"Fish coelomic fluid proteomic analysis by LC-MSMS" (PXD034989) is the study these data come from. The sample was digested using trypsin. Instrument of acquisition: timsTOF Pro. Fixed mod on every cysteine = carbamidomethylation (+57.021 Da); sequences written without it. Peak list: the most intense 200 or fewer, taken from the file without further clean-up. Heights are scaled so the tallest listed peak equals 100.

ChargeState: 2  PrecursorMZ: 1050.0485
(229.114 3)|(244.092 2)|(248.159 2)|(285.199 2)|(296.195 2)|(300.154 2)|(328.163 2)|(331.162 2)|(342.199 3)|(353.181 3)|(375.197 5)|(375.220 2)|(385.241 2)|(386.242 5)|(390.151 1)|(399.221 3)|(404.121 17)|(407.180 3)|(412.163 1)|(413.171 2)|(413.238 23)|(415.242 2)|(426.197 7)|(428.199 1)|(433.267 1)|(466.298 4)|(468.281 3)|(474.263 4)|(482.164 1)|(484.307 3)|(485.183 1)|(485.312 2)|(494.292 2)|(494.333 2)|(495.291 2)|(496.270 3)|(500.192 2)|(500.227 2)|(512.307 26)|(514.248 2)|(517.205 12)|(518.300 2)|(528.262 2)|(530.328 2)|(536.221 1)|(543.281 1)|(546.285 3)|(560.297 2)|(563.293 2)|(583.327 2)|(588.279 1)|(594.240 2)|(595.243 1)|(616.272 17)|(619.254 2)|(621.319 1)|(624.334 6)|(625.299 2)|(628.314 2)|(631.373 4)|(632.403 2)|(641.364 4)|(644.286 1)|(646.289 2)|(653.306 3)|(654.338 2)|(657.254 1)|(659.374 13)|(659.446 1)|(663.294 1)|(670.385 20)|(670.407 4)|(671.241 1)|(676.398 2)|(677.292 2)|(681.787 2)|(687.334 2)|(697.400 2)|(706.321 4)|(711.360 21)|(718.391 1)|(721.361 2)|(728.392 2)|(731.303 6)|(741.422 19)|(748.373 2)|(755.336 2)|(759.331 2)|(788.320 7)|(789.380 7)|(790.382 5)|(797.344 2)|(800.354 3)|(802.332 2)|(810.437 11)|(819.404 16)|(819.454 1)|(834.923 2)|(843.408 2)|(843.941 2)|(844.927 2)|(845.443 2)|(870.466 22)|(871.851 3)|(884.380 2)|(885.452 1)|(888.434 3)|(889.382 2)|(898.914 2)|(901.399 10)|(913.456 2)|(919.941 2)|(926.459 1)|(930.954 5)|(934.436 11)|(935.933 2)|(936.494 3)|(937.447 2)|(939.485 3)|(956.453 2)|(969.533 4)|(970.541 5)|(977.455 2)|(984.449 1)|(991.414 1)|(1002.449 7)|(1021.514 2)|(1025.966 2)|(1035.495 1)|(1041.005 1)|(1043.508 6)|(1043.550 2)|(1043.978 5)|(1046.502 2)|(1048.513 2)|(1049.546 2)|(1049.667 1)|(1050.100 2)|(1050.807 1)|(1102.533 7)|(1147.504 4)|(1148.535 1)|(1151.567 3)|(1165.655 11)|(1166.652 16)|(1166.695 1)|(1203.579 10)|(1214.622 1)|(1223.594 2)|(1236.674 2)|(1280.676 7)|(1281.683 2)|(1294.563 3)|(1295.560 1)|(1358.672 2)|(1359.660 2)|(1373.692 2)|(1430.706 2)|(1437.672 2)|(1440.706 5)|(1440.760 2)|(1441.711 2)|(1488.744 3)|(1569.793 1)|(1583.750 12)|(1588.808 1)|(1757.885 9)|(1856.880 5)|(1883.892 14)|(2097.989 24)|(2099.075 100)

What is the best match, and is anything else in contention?
EVLAVFCDPVVEAPVVAER
Chance of being right: 99%

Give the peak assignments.
- 229.114: b2
- 296.195: internal PVV
- 300.154: internal VEA
- 342.199: b3
- 375.197: y3
- 385.241: a4
- 399.221: internal VVEA
- 413.238: b4
- 474.263: y4
- 484.307: a5
- 494.292: b5-H2O
- 512.307: b5
- 583.327: y11^2
- 641.364: b6-H2O
- 659.374: b6
- 670.385: y6
- 741.422: y7
- 819.404: b7
- 834.923: y15-H2O^2
- 870.466: y8
- 934.436: b8
- 969.533: y9
- 1165.655: y11
- 1280.676: y12
- 1281.683: y12 13C
- 1358.672: b12
- 1440.706: y13
- 1441.711: y13 13C
- 1757.885: y16
- 2099.075: precursor
Probably mixed in: DVADLFQSAVCSSETLVEK [z=2] - y3 375.220, b5 514.248, y6 718.391, b7 789.380, y17 1883.892